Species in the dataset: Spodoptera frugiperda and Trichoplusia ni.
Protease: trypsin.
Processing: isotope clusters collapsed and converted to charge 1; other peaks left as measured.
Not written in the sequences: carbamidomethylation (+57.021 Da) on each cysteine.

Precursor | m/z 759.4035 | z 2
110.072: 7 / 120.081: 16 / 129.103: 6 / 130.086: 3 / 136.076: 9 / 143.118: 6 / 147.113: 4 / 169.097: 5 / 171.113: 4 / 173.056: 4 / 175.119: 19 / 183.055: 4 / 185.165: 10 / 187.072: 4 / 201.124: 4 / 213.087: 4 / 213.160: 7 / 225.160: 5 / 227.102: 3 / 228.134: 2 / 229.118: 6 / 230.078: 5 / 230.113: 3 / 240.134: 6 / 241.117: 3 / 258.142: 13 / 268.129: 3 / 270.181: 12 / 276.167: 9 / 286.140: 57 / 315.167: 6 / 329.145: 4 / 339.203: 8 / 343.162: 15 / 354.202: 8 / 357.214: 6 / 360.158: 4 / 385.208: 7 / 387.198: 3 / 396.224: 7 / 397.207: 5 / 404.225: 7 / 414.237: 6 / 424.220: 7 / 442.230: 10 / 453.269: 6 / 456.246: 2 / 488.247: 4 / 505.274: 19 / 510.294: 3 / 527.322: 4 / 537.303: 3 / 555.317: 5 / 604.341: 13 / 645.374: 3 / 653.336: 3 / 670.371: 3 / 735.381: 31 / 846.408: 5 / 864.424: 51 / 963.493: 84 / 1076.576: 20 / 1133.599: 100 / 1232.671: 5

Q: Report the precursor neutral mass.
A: 1516.792 Da = 2 × (m/z − 1.00728).

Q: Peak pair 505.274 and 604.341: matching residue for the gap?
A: Measured gap 99.067 versus residue mass 99.068: a match to valine (V).

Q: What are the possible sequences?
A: {"GDLVGIVEMVTQTR": 0.99}

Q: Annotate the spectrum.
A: 143.118 is GI-CO internal; 171.113 is GI internal; 173.056 is b2; 175.119 is y1; 185.165 is LV-CO internal; 201.124 is VT internal; 213.160 is LV internal; 229.118 is DL internal; 230.113 is TQ internal; 258.142 is a3; 268.129 is b3-H2O; 270.181 is LVG internal; 276.167 is y2; 286.140 is b3; 357.214 is a4; 360.158 is VEM internal; 385.208 is b4; 387.198 is y3-NH3; 404.225 is y3; 414.237 is a5; 424.220 is b5-H2O; 442.230 is b5; 488.247 is y4-NH3; 505.274 is y4; 527.322 is a6; 537.303 is b6-H2O; 555.317 is b6; 604.341 is y5; 735.381 is y6; 846.408 is y7-H2O; 864.424 is y7; 963.493 is y8; 1076.576 is y9; 1133.599 is y10; 1232.671 is y11

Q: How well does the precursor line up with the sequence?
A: theoretical_mz=759.4032; error=+0.3 ppm.

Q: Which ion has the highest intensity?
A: Ion y10 is the peak at m/z 1133.599: the last 10 residues (GIVEMVTQTR), charge 1+.

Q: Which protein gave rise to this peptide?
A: Neuropathy target esterase sws (LOC118262272, A0A9R0DV44, Spodoptera frugiperda), residues 612 to 625; the same sequence is also encoded elsewhere (other genes: 2).